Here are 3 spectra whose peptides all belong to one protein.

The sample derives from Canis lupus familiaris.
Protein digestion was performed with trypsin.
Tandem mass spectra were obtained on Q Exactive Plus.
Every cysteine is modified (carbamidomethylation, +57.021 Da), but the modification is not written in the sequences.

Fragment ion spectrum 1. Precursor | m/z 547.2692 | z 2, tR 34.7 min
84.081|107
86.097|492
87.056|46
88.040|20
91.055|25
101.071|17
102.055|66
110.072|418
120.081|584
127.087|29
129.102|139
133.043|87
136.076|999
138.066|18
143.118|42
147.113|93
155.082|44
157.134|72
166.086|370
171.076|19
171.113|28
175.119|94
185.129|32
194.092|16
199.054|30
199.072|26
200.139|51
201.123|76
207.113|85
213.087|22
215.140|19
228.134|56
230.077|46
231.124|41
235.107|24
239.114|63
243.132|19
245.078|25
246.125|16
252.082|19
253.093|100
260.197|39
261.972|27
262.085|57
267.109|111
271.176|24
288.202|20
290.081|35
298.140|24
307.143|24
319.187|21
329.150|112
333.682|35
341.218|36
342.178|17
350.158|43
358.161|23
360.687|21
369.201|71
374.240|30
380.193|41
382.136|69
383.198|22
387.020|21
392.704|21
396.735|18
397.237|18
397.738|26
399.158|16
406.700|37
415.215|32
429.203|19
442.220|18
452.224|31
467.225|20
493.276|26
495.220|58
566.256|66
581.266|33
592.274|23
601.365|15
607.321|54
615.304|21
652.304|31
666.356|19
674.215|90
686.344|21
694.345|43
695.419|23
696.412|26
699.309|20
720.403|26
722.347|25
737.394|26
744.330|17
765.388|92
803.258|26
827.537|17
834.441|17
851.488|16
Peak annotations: 84.081 imm(K-NH3) | 86.097 imm(L/I) | 88.040 imm(D) | 102.055 imm(E) | 110.072 imm(H) | 120.081 imm(F) | 136.076 imm(Y) | 157.134 int LA-CO | 166.086 y1+ | 185.129 int LA | 200.139 b2+ | 207.113 int AY-CO | 215.140 int EL-CO | 235.107 int AY | 243.132 int EL | 245.078 int DE | 253.093 int HD | 319.187 b3-H2O+ | 329.150 y2+ | 358.161 int DEL | 382.136 int HDE | 383.198 b7++ | 452.224 b4+ | 495.220 int HDEL | 581.266 b5+ | 666.356 a6+ | 694.345 b6+ | 737.394 a7+ | 765.388 b7+
Leading candidate: AKHDELAYF
Chance of being right: 98%
Next best: none found
Looks chimeric with: HEIININLK, 2+, precursor 547.32. Ions: 147.113 y1+ | 260.197 y2+ | 267.109 b2+ | 374.240 y3+ | 380.193 b3+ | 493.276 b4+ | 601.365 y5+ | 607.321 b5+ | 720.403 b6+ | 827.537 y7+ | 834.441 b7+

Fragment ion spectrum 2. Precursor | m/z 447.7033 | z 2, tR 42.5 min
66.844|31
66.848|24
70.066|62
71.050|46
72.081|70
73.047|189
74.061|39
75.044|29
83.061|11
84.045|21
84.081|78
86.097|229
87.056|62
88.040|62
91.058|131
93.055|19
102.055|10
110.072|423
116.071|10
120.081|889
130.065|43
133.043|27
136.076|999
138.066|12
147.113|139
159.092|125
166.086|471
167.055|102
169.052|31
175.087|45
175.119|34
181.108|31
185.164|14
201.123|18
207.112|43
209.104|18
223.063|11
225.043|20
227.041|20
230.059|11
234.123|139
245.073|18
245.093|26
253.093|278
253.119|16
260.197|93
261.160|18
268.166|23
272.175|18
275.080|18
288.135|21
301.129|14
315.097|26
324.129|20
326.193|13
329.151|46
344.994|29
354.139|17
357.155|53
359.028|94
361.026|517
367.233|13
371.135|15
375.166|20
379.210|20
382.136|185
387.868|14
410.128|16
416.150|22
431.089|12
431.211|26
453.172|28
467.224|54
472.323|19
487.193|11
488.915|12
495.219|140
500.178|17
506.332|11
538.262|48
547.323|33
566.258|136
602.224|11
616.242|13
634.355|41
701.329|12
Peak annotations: 84.045 imm(E-H2O) | 86.097 imm(L/I) | 88.040 imm(D) | 102.055 imm(E) | 110.072 imm(H) | 120.081 imm(F) | 136.076 imm(Y) | 166.086 y1+ | 253.093 b2+ | 329.151 y2+ | 354.139 a3+ | 382.136 b3+ | 467.224 a4+ | 495.219 b4+ | 538.262 a5+ | 566.258 b5+
Leading candidate: HDELAYF
Chance of being right: 95%
Next best: none found

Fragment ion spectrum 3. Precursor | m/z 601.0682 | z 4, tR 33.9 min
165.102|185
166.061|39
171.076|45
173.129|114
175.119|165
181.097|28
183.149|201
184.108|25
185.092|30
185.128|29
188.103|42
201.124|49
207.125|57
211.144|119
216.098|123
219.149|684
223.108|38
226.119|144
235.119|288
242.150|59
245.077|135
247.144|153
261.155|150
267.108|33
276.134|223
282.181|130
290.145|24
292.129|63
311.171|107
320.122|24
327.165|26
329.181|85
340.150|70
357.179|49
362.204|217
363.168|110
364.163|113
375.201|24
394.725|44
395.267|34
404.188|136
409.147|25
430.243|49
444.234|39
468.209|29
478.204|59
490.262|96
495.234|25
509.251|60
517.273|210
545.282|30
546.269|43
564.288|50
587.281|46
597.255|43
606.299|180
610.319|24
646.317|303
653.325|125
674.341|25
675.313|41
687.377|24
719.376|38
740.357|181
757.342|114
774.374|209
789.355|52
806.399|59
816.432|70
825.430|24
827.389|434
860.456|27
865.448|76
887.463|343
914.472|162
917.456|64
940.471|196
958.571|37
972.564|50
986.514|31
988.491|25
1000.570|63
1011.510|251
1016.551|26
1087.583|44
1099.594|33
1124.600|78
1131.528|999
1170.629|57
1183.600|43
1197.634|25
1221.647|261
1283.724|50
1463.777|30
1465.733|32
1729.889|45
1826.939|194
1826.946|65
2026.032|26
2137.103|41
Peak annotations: 219.149 a2+ | 247.144 b2+ | 261.155 y2+ | 282.181 int PLA | 311.171 int QSL-H2O | 327.165 y5++ | 329.181 int QSL | 362.204 y3+ | 363.168 int FQS | 364.163 int PHE | 375.201 b3+ | 395.267 int PLAL | 478.204 int PHEN | 490.262 y4+ | 606.299 int PHENK | 653.325 y5+ | 740.357 y6+ | 827.389 y7+ | 865.448 y15++ | 940.471 y8+ | 1011.510 y9+ | 1124.600 y10+ | 1221.647 y11+ | 1463.777 y13+ | 1729.889 y15+ | 1826.939 y16+ | 2137.103 y19-H2O+
Leading candidate: VFQSLPHENKPLALSSYQTNK
Chance of being right: 99%
Next best: none found

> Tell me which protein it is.
Cystatin B (CSTB, A0A8C0PP51).

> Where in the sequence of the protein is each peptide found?
VFQSLPHENKPLALSSYQTNK (69-89), AKHDELAYF (90-98), HDELAYF (92-98).

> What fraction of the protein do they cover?
30 of 98 residues (31%).